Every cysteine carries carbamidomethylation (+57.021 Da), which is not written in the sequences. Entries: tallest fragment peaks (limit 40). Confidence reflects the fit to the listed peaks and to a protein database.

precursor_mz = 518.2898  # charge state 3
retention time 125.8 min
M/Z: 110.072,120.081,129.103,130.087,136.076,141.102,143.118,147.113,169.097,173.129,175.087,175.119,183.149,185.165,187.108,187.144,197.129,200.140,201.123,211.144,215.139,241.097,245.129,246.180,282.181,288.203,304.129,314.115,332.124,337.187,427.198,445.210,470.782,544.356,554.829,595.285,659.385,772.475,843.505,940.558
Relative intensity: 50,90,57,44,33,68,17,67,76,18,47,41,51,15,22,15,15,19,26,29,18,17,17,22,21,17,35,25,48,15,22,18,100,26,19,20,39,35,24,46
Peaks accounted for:
147.113 y1 +K
544.356 y4 +QIR
659.385 y5 +D
772.475 y6 +L
843.505 y7 +A
940.558 y8 +P
470.782 y8^2
554.829 y10^2 +PA
332.124 b2 +W[+15.9949]E
445.210 b3 +I
129.103 y1-H2O
130.087 y1-NH3
200.140 y3-NH3^2
314.115 b2-H2O
427.198 b3-H2O
595.285 b5-H2O
175.087 a1
304.129 a2
141.102 internal-PA-CO
169.097 internal-PA
183.149 internal-IP-CO
211.144 internal-IP
282.181 internal-IPA
337.187 internal-PAPA
Leading candidate: W[+15.9949]EIPAPALDQIRK
Reliability: leaning
Observed mass: 1551.848 Da

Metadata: Species listed for the study: Caenorhabditis elegans and Homo sapiens. The protease here was trypsin. Precursors were fragmented using HCD; instrument: Q Exactive HF.